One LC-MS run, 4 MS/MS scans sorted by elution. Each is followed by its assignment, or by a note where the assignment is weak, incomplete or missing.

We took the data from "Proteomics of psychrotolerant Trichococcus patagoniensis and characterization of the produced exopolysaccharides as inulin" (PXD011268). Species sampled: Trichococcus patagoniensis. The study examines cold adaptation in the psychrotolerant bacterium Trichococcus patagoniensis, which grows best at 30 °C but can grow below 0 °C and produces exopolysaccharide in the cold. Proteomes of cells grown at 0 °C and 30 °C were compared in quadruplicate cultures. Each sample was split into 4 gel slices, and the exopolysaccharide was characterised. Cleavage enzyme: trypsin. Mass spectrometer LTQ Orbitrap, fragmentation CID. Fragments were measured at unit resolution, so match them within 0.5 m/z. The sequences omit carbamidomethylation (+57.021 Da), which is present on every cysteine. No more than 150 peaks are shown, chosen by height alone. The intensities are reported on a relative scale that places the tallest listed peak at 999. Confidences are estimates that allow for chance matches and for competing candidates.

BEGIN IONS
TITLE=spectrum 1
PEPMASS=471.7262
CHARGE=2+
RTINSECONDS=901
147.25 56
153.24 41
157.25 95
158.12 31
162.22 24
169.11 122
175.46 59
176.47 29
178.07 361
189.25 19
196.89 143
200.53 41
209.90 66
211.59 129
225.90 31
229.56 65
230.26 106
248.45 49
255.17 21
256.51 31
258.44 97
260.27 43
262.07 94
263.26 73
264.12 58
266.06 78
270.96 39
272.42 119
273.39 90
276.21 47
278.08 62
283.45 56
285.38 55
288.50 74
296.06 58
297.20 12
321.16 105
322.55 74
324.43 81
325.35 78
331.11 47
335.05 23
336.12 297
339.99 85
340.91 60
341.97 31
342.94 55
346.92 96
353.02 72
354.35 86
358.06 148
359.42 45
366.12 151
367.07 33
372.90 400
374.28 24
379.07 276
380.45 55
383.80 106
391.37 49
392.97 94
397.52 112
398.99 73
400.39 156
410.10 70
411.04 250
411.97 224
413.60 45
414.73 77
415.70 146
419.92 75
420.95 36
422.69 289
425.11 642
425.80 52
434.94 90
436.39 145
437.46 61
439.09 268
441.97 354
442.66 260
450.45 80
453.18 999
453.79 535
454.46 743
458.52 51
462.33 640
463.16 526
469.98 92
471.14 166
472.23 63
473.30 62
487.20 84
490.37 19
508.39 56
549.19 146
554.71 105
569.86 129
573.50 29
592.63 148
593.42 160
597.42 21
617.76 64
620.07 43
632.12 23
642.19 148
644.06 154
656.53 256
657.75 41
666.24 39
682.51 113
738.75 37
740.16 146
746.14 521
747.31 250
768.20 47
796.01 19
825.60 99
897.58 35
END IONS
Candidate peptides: unidentified

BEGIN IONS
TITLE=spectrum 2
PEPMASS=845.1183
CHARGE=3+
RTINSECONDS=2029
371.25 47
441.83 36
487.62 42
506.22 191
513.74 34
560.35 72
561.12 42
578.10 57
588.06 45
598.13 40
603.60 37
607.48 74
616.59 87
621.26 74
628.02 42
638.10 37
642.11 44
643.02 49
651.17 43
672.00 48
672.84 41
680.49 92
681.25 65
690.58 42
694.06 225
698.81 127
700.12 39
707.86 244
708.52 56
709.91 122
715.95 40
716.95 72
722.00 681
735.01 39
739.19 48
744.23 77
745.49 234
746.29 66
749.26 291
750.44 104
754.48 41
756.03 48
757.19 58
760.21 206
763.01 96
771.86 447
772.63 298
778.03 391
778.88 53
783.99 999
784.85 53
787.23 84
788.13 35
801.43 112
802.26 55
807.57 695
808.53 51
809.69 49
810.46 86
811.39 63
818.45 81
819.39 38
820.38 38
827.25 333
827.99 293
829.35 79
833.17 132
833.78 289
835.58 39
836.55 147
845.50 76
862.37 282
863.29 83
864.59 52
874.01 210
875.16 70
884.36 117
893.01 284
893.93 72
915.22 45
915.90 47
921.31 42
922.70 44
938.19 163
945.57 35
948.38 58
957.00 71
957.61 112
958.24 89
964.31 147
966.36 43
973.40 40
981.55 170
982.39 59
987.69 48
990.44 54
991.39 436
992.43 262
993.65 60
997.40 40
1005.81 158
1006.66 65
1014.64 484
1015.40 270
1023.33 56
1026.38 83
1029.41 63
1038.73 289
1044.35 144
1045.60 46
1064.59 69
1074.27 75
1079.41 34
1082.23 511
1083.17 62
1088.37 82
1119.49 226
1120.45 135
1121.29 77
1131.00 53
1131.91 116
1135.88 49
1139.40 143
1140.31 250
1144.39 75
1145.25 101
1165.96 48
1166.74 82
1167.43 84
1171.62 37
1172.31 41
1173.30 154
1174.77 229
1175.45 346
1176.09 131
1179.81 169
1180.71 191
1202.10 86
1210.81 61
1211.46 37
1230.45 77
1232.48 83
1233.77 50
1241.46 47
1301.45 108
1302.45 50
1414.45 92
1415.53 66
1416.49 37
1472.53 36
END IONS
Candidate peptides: no reliable match

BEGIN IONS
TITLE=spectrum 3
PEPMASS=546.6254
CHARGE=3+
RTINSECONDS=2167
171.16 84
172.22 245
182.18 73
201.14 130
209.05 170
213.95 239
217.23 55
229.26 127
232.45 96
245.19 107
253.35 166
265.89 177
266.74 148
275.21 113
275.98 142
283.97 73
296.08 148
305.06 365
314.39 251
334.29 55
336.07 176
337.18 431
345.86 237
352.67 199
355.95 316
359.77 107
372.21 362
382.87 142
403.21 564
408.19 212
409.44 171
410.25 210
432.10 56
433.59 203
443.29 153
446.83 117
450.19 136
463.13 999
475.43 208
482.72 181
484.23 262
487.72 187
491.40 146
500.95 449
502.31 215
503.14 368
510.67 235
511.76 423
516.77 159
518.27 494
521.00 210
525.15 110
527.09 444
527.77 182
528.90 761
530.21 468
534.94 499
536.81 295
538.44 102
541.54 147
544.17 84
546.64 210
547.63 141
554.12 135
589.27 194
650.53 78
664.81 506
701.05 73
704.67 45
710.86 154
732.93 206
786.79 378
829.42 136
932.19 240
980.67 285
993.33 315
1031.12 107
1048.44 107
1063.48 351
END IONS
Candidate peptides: no reliable match

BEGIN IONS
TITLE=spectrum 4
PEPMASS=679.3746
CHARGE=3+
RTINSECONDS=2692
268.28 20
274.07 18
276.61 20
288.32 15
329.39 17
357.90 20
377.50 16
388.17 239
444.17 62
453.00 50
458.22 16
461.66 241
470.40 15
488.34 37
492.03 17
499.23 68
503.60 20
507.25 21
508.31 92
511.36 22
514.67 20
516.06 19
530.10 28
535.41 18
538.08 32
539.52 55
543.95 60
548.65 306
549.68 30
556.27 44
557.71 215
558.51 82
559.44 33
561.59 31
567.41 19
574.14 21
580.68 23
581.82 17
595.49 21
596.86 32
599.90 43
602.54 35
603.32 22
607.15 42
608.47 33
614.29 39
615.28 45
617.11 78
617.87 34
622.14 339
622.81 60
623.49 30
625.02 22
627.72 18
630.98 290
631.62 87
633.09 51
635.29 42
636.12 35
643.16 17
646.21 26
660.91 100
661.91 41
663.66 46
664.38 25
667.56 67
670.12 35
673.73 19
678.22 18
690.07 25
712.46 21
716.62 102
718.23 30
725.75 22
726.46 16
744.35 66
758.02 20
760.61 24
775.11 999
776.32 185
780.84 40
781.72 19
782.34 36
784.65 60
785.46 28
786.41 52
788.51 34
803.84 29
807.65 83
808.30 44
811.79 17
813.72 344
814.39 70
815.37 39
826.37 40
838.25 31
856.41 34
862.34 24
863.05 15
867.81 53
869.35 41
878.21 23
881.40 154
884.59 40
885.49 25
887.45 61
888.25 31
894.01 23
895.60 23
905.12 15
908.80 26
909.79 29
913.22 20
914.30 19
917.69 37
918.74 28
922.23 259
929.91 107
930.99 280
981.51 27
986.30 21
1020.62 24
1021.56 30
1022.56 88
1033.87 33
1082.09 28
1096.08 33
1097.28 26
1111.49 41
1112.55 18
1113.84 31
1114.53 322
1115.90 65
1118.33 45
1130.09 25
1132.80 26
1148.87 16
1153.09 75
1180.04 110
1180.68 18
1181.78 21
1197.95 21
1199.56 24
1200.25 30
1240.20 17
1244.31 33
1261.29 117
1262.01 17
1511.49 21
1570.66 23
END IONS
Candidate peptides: {"FANIIKNLTVFPENM(+15.99)LR": "more likely than not"}
Assigned peaks:
388.17: y6²⁺
461.66: y7²⁺
508.31: b9²⁺
548.65: b10-H2O²⁺
557.71: b10²⁺
622.14: b11-H2O²⁺
630.98: b11²⁺
775.11: y6
922.23: y7
1114.53: b10
1261.29: b11